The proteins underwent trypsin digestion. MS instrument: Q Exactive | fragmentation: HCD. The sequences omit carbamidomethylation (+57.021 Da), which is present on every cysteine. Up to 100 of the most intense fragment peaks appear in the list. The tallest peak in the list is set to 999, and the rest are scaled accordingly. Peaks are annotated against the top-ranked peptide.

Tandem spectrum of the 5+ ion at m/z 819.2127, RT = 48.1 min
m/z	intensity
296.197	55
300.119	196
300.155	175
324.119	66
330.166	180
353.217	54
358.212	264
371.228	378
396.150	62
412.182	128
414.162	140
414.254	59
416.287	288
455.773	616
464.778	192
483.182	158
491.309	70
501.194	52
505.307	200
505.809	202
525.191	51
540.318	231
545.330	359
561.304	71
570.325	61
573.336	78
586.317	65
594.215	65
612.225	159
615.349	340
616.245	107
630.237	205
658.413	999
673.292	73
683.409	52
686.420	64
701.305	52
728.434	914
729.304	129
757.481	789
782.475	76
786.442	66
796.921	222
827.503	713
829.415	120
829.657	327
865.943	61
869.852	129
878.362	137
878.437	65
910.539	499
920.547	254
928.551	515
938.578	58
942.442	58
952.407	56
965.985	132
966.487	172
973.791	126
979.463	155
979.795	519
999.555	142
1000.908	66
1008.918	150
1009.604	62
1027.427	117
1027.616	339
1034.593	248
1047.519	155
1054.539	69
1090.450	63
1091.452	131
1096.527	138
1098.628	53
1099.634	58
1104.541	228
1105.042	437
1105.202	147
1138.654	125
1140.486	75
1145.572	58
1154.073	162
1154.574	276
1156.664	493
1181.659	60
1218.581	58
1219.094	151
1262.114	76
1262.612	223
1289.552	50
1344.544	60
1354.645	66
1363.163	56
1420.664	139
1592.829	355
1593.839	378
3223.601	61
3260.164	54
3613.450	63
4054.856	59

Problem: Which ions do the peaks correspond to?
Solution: internal PDS at 300.119, internal IEG at 300.155, internal TVE at 330.166, b3-18 at 353.217, internal PFL at 358.212, b3 at 371.228, internal PGQE at 412.182, internal PDSN at 414.162, b7^2 at 414.254, y4 at 416.287, b8-18^2 at 455.773, b8^2 at 464.778, internal PDSNS at 501.194, b9-18^2 at 505.307, b9-18^2+i at 505.809, y5 at 545.330, b10-17^2 at 570.325, b5 at 615.349, internal PDSNSE at 630.237, y6 at 658.413, internal PGQEFN at 673.292, b6 at 728.434, y7 at 757.481, y14^2 at 796.921, b7 at 827.503, b8-18 at 910.539, y8 at 920.547, b8 at 928.551, y17^2 at 965.985, y17^2+i at 966.487, y26^3 at 979.463, y26^3+i at 979.795, b9-18 at 1009.604, b9 at 1027.616, y9 at 1034.593, y18^2 at 1047.519, y19^2 at 1104.541, y19^2+i at 1105.042, b10-18 at 1138.654, y20-17^2 at 1145.572, y20^2 at 1154.073, y20^2+i at 1154.574, b10 at 1156.664, y10 at 1181.659, y22^2 at 1262.114, y22^2+i at 1262.612, y14 at 1592.829, y14+i at 1593.839

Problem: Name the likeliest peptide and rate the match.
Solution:
- KIEPFLVTVEPDSNSEVNYNSHPGQEFNYVIEGVLK | confident, 99%

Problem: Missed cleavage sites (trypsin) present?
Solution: The chain stayed uncut after K1, which makes 1.

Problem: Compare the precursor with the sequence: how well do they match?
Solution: Error +2.6 ppm vs. calculated m/z 819.2106.

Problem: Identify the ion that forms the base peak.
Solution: At m/z 658.413 the ion is y6, which denotes the last 6 residues (IEGVLK), charge 1+.

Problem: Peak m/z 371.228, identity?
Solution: m/z 371.228 is identified as b3, representing the first 3 residues (KIE), charge 1+.